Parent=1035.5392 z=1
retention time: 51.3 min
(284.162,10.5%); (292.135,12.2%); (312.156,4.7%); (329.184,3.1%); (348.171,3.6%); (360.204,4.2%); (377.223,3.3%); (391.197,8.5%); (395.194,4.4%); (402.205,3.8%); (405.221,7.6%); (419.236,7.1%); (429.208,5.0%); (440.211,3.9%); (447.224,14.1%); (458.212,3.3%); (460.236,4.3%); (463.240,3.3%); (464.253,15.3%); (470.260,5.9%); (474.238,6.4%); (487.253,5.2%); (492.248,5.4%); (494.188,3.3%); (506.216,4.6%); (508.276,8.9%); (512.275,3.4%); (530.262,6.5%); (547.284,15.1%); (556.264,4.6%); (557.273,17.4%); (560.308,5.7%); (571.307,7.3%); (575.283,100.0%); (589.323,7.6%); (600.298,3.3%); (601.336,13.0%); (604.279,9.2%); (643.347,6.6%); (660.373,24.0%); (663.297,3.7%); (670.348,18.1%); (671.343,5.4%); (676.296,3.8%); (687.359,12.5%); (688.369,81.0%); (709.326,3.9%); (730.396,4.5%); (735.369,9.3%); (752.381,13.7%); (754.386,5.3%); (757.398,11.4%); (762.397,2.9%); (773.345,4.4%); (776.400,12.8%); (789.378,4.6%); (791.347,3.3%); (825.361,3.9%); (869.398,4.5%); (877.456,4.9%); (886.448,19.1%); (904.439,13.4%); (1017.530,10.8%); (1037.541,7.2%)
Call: SPVYQISEL
Confidence: almost certain
Other possibilities: n/a
PTMs: none | Monoisotopic mass: 1034.5284 Da | Protein match: Protein BTG3 (BTG3, Q14201) | Position in protein: 169-177 | Observed mass: 1034.532 Da
What each peak is: {"b3": 284.16, "QIS internal": 329.18, "y3": 348.17, "VYQ internal": 391.20, "a4": 419.24, "b4-H2O": 429.21, "b4": 447.22, "YQIS internal": 492.25, "a5": 547.28, "b5-H2O": 557.27, "y5-H2O": 571.31, "b5": 575.28, "y5": 589.32, "PVYQI internal": 601.34, "a6": 660.37, "b6-H2O": 670.35, "b6-NH3": 671.34, "b6": 688.37, "y6-NH3": 735.37, "y6": 752.38, "b7-H2O": 757.40, "b8-H2O": 886.45, "b8": 904.44, "precursor-H2O": 1017.53}

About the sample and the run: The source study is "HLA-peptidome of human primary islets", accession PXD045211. The sample derives from Homo sapiens. Recorded for this sample: material: pancreatic islets; clinical group: non-diabetic donor; treatment: none (untreated); extract: HLA class I-bound peptides (W6/32 immunoprecipitation). There was no protease digestion in this experiment. Data acquired on timsTOF SCP.